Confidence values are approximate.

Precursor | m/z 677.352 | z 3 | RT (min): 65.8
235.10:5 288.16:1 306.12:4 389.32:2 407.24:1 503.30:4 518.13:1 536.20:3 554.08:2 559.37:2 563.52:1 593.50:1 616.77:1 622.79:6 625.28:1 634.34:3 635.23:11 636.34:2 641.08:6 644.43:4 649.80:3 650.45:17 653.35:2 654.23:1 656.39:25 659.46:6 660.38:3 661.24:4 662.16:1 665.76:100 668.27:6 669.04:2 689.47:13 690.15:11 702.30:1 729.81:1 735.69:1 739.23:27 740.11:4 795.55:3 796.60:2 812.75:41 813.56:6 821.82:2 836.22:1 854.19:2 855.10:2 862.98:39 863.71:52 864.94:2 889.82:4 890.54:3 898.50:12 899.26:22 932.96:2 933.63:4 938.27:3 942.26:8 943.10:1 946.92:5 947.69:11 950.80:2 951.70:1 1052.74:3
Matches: {"M(+15.99)SATFVGNTTAIQELFKR": 0.99}
Modified residues: oxidation on M1
Elemental formula: C89H144N24O28S
Theoretical neutral mass: 2029.0303 Da
Bonds covered: 7 of 17
What each peak is:
235.10 5 b2
288.16 1 n/a
306.12 4 b3
389.32 2 n/a
407.24 1 n/a
503.30 4 n/a
518.13 1 n/a
536.20 3 n/a
554.08 2 n/a
559.37 2 n/a
563.52 1 n/a
593.50 1 n/a
616.77 1 n/a
622.79 6 n/a
625.28 1 n/a
634.34 3 n/a
635.23 11 b6-H2O
636.34 2 b6-H2O 13C
641.08 6 n/a
644.43 4 n/a
649.80 3 n/a
650.45 17 n/a
653.35 2 n/a
654.23 1 n/a
656.39 25 n/a
659.46 6 n/a
660.38 3 n/a
661.24 4 n/a
662.16 1 n/a
665.76 100 n/a
668.27 6 n/a
669.04 2 n/a
689.47 13 y12 2+
690.15 11 n/a
702.30 1 n/a
729.81 1 n/a
735.69 1 n/a
739.23 27 y13 2+
740.11 4 n/a
795.55 3 n/a
796.60 2 n/a
812.75 41 y14 2+
813.56 6 n/a
821.82 2 n/a
836.22 1 n/a
854.19 2 n/a
855.10 2 n/a
862.98 39 y15 2+
863.71 52 n/a
864.94 2 n/a
889.82 4 n/a
890.54 3 n/a
898.50 12 y16 2+
899.26 22 n/a
932.96 2 n/a
933.63 4 y7
938.27 3 n/a
942.26 8 y17 2+
943.10 1 n/a
946.92 5 n/a
947.69 11 n/a
950.80 2 n/a
951.70 1 n/a
1052.74 3 n/a

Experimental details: Sampled organism(s): Magallana gigas. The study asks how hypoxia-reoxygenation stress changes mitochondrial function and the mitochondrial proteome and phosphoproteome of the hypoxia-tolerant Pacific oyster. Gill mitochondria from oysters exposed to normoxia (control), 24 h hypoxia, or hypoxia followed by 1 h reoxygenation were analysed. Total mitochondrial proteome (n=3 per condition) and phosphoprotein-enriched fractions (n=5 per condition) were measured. Conditions of this sample: material: gill mitochondria. Protein cleavage by trypsin. For these spectra the fragmentation method was CID. The fragment scans are low resolution (about ±0.5 m/z).